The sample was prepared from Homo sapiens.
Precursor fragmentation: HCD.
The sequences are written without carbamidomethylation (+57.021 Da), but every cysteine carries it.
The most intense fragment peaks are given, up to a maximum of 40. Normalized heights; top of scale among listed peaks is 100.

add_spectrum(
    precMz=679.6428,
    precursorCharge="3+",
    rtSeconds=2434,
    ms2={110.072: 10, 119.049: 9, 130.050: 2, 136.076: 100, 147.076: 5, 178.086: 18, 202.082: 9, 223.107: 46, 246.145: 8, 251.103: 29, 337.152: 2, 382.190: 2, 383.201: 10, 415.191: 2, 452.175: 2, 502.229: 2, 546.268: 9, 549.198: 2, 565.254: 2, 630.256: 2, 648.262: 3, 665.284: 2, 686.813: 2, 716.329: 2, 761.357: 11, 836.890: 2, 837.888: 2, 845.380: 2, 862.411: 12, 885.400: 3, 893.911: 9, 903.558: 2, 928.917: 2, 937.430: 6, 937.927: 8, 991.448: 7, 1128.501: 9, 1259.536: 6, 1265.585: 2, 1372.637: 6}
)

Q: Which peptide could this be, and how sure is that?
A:
  YSNSNVIMHETSQYHVQ (99%)

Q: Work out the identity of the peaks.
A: 147.08 y1 +Q; 246.15 y2 +V; 383.20 y3 +H; 546.27 y4 +Y; 761.36 y6 +SQ; 862.41 y7 +T; 991.45 y8 +E; 1128.50 y9 +H; 1259.54 y10 +M; 1372.64 y11 +I; 686.81 y11++; 836.89 y14++ +SNV; 893.91 y15++ +N; 937.43 y16++ +S; 251.10 b2 +YS; 452.18 b4 +NS; 665.28 b6 +NV; 130.05 y1-NH3; 845.38 y7-NH3; 885.40 y15-NH3++; 928.92 y16-NH3++; 549.20 b5-NH3; 648.26 b6-NH3; 223.11 a2; 337.15 a3; 202.08 SN internal; 382.19 IMH internal; 415.19 NSNV internal; 110.07 imm. H; 136.08 imm. Y; 937.93 y16++ M+1

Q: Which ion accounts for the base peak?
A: It is imm. Y at m/z 136.076: the immonium ion of tyrosine.

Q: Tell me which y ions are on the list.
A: y1, y2, y3, y4, y6, y7, y8, y9, y10, y11, y14, y15 and y16.